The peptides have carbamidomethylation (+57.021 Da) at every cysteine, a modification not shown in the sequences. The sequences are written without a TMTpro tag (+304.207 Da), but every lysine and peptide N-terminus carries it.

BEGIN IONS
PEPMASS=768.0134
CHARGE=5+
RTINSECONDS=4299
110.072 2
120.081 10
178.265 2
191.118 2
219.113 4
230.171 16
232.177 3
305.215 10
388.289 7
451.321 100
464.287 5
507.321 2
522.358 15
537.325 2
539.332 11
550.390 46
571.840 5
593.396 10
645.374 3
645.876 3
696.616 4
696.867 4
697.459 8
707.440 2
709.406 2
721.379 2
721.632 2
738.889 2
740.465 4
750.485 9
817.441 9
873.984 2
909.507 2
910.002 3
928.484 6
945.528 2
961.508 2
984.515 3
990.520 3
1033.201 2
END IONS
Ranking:
1) KFEEFQTDLAAHEERVNEVSQFAAK - 90%
Modified residues: only the fixed ones | Chemical formula: C153[13C]21H270N38[15N]6O52 | Intensity explained: 57% | Source protein: Spectrin alpha chain, non-erythrocytic 1 (Sptan1, P16546) | Residues: 190-214 | Precursor neutral mass: 3835.031 Da
Peak assignments: {"y1": 451.321, "y2": 522.358, "tag ion": 305.215, "Imm-F": 120.081, "y3": 593.396, "b8 2+": 817.441, "b4 2+": 571.840, "y4": 740.465, "internal FA": 219.113, "b5 2+ 13C": 645.876, "b5 2+": 645.374, "b10 2+ 13C": 910.002, "internal FA-CO": 191.118, "b6 2+": 709.406, "Imm-H": 110.072, "b9 2+": 873.984, "b10 2+": 909.507, "b3 2+": 507.321}

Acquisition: Source organism: Mus musculus. The sample: material: heart. The proteins underwent trypsin digestion. Fragmentation by HCD; spectra measured on Orbitrap Fusion Lumos.